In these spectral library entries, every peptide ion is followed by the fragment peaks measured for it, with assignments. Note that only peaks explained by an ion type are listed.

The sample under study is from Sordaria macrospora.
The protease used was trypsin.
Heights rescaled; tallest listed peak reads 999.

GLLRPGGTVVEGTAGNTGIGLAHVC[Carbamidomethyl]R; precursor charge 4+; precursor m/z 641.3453
• 851.509 — 999 "b9",
• 812.419 — 815 "y7",
• 950.579 — 446 "b10",
• 823.515 — 408 "a9",
• 982.527 — 382 "y9",
• 1254.636 — 356 "y12",
• 752.441 — 304 "b8",
• 571.278 — 270 "y4",
• 1483.743 — 232 "y15",
• 734.435 — 198 "b8-H2O",
• 1325.677 — 175 "y13",
• 1083.574 — 157 "y10",
• 1594.784 — 156 "y16-H2O",
• 335.151 — 136 "y2",
• 434.217 — 131 "y3",
• 1465.733 — 124 "y15-H2O",
• 922.585 — 116 "a10",
• 440.297 — 112 "b4",
• 755.395 — 107 "y6",
• 1079.623 — 87 "b11",
• 925.507 — 84 "y8",
• 229.118 — 76 "int. VE",
• 201.124 — 62 "int. TV",
• 1197.600 — 57 "y11",
• 491.766 — 53 "y9++",
• 286.141 — 44 "y4++",
• 724.445 — 44 "a8",
• 406.712 — 42 "y7++",
• 313.150 — 39 "y5-NH3++",
• 417.252 — 36 "b9-H2O++",
• 619.314 — 36 "y12-NH3++",
• 212.103 — 33 "int. PGG",
• 540.312 — 27 "b11++",
• 1408.703 — 23 "y14-H2O",
• 847.920 — 20 "y17-NH3++",
• 806.899 — 20 "y16++",
• 376.725 — 20 "b8++",
• 733.872 — 19 "y15-NH3++",
• 856.418 — 18 "y17++",
• 795.388 — 17 "y7-NH3",
• 651.390 — 17 "b7"
Conf.: very high

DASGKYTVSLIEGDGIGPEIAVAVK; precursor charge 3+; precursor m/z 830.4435
• 883.523 — 999 "y9",
• 805.388 — 440 "b8-NH3",
• 1022.517 — 341 "b10",
• 826.509 — 249 "y8",
• 1004.506 — 213 "b10-H2O",
• 891.422 — 210 "b9-H2O",
• 1225.683 — 178 "y13",
• 909.428 — 138 "b9",
• 1053.634 — 130 "y11",
• 822.408 — 114 "b8",
• 1354.729 — 95 "y14",
• 317.218 — 88 "y3",
• 1135.600 — 84 "b11",
• 487.325 — 68 "y5",
• 416.286 — 63 "y4",
• 243.133 — 58 "int. IE",
• 600.408 — 49 "y6",
• 622.281 — 47 "b6",
• 804.386 — 46 "b8-H2O",
• 187.072 — 44 "b2",
• 996.611 — 44 "y10",
• 1168.652 — 43 "y12",
• 1117.575 — 39 "b11-H2O",
• 723.336 — 38 "b7",
• 284.125 — 36 "int. GPE",
• 1264.653 — 34 "b12"
Conf.: very high